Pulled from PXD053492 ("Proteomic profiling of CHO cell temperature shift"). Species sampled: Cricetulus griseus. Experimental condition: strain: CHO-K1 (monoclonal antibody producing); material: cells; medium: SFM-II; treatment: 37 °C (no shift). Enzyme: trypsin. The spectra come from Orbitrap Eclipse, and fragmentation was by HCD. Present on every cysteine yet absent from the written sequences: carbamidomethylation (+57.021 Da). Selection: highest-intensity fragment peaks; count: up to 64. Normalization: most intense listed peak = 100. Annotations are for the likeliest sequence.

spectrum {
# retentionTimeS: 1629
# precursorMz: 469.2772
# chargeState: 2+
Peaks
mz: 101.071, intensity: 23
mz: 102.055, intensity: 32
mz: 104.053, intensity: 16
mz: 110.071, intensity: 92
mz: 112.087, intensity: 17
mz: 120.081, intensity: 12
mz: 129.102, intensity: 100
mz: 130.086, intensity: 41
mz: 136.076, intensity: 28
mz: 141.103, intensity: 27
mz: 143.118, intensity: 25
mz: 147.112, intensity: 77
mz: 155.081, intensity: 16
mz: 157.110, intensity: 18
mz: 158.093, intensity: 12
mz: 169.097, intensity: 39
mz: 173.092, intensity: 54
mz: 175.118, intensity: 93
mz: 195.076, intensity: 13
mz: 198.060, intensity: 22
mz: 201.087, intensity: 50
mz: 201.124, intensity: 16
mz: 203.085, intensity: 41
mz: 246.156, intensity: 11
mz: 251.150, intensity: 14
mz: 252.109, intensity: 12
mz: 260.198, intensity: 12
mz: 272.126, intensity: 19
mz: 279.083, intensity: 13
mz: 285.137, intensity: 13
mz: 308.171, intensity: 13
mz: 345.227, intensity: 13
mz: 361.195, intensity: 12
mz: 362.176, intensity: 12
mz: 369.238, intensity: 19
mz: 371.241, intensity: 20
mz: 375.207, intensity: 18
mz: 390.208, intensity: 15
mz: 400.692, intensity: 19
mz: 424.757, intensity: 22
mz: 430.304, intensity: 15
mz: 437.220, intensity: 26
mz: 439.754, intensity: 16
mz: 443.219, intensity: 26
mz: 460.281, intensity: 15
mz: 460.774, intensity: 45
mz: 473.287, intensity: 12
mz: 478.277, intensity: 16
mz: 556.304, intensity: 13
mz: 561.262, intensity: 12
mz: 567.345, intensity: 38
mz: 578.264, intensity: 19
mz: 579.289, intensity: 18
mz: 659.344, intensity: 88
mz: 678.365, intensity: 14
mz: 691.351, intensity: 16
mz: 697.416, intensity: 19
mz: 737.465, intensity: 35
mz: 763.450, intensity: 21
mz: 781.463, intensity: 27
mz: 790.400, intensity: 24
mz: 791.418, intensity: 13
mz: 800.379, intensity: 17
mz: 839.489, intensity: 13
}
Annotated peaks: Imm-E (102.055), Imm-H (110.071), y1-H2O (129.102), y1-NH3 (130.086), y1 (147.112), a2 (173.092), b2 (201.087), y2 (260.198), b3 (272.126), int. AVH (308.171), y7++ (369.238), y8-H2O++ (424.757), y4 (430.304), b6 (579.289), b7 (678.365), y7 (737.465)
Assignment: AEAVHAVLK
Certainty: 99%
Molecular formula: C42H72N12O12; Calculated monoisotopic mass: 936.5393 Da; Cleavages seen: 6 of 8; From protein: 15-oxoprostaglandin 13-reductase (Ptgr3, A0A8C2N5X5); Position in protein: 226-234; Precursor neutral mass: 936.540 Da; Order taken from the database: A1-E2, V4-H5